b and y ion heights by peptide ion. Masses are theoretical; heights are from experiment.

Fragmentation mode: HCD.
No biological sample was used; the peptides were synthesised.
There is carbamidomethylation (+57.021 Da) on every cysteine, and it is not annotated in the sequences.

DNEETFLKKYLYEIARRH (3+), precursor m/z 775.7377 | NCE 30
230.077 63 b2
312.178 7 y2
359.120 38 b3
488.162 15 b4
674.878 22 y10++
736.278 8 b6
738.925 53 y11++
795.467 47 y12++
869.002 68 y13++
919.525 100 y14++
984.047 84 y15++
1048.568 37 y16++
1085.568 8 b17++

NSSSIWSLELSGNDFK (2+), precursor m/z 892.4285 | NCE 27
147.113 5 y1
202.082 26 b2
289.114 5 b3
294.181 8 y2
376.146 12 b4
409.208 5 y3
489.230 9 b5
580.273 19 y5
648.317 6 y11++
667.305 27 y6
675.310 8 b6
780.389 22 y7
909.431 29 y8
1022.515 27 y9
1109.547 71 y10
1295.627 100 y11
1408.711 12 y12
1495.743 10 y13
1582.775 8 y14

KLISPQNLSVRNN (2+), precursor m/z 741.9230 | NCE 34
133.061 6 y1
242.186 20 b2
247.104 2 y2
355.270 27 b3
403.205 8 y3
442.302 25 b4
502.273 5 y4
521.275 19 y9++
564.791 6 y10++
589.305 20 y5
618.875 3 b11++
621.333 5 y11++
667.414 2 b6
675.896 2 b12++
702.389 12 y6
816.432 19 y7
894.541 2 b8
944.491 9 y8
981.573 2 b9
1041.544 100 y9
1080.641 2 b10
1128.576 76 y10
1241.660 36 y11
1354.744 12 y12

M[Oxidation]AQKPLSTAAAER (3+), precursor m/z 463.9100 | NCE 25
175.119 10 y1
219.080 11 b2
223.622 4 y4++
259.140 5 y5++
286.647 4 b5++
304.162 7 y2
309.664 8 y6++
343.189 7 b6++
347.138 8 b3
353.180 2 y7++
375.199 36 y3
386.705 6 b7++
437.229 10 b8++
446.236 100 y4
472.747 6 b9++
475.233 5 b4
508.266 2 b10++
517.273 67 y5
522.296 12 y10++
572.286 2 b5
586.325 7 y11++
618.321 33 y6
621.844 12 y12++
685.370 11 b6
705.353 23 y7
772.402 10 b7
818.437 2 y8
873.450 5 b8
915.489 13 y9
944.487 1 b9

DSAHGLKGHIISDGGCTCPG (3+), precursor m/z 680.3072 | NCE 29
173.092 100 y2
333.123 8 y3
411.162 6 b4
468.184 3 b5
508.767 4 b10++
565.309 5 b11++
581.268 5 b6
608.825 1 b12++
666.339 7 b13++
694.849 3 b14++
709.363 3 b7
723.360 16 b15++
803.376 14 b16++
853.899 11 b17++
903.443 2 b9
933.915 15 b18++
1016.527 5 b10
1129.611 6 b11

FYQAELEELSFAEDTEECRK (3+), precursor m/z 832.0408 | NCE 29
147.113 3 y1
311.139 27 b2
411.692 2 y6++
439.198 23 b3
463.245 8 y3
510.235 8 b4
569.246 2 y9++
592.287 10 y4
639.277 5 b5
642.780 6 y10++
686.296 18 y11++
721.330 6 y5
742.838 17 y12++
807.359 31 y13++
822.377 20 y6
871.881 48 y14++
928.423 48 y15++
937.404 16 y7
992.944 40 y16++
1010.447 5 b8
1028.462 100 y17++
1066.447 24 y8
1092.492 52 y18++
1137.484 35 y9
1174.023 8 y19++
1174.505 8 b19++
1284.552 22 y10
1371.584 36 y11
1484.669 10 y12
1613.711 7 y13

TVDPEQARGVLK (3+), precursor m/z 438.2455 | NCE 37
147.113 65 y1
201.123 40 b2
260.197 30 y2
316.150 8 b3
359.265 2 y3
386.245 6 y7++
416.287 8 y4
450.767 10 y8++
499.293 100 y9++
556.807 9 y10++
572.388 8 y5
643.425 33 y6
771.484 62 y7
900.526 63 y8
997.579 10 y9